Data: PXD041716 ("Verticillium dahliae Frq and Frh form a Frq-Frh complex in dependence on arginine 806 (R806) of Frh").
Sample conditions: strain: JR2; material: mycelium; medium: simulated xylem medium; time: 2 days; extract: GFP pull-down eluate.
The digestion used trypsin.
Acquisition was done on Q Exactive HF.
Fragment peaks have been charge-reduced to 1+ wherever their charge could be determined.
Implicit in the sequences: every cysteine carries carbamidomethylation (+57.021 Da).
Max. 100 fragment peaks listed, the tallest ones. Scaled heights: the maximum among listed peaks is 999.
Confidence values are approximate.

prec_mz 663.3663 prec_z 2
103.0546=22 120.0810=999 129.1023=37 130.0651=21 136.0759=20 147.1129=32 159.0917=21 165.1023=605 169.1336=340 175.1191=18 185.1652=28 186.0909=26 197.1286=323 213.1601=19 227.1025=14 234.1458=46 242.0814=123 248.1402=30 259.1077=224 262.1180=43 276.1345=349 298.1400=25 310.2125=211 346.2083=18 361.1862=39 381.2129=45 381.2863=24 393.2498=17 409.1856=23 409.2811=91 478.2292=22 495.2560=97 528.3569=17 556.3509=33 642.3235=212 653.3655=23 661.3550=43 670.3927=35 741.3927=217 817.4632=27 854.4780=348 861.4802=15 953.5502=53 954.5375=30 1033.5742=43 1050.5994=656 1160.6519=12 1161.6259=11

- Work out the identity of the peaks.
  120.0810 imm F | 129.1023 y1-H2O | 147.1129 y1 | 169.1336 int(PV-CO) | 185.1652 int(VI-CO) | 197.1286 int(PV) | 213.1601 int(VI) | 234.1458 y2 | 248.1402 a2 | 259.1077 b2-NH3 | 262.1180 int(FN) | 276.1345 b2 | 310.2125 int(PVI) | 361.1862 int(VFN) | 381.2129 y3 | 409.1856 int(FNF) | 409.2811 int(PVIV) | 478.2292 y4-NH3 | 495.2560 y4 | 556.3509 int(PVIVF) | 642.3235 y5 | 670.3927 int(PVIVFN) | 741.3927 y6 | 854.4780 y7 | 953.5502 y8 | 1033.5742 y9-NH3 | 1050.5994 y9 | 1160.6519 y10-H2O

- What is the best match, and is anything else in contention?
  FQPVIVFNFSK
How sure: confident

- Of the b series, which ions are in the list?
  b2.